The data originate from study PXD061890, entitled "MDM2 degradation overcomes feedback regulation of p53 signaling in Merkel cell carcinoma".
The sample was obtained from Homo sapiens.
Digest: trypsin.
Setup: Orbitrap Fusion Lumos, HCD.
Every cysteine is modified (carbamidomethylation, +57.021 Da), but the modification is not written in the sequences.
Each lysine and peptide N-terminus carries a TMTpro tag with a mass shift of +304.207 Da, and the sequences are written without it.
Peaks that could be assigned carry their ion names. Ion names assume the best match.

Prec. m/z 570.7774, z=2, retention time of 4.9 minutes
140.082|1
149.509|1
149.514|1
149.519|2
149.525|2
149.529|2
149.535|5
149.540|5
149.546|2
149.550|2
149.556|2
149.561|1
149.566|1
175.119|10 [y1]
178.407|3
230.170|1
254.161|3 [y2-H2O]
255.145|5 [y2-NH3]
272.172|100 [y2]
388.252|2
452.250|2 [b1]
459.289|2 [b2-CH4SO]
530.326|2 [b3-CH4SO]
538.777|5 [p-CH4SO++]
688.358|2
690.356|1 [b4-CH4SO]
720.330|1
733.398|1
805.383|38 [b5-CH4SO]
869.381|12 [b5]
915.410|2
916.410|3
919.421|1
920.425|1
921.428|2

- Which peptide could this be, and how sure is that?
    M[Oxidation]AACDPR	probable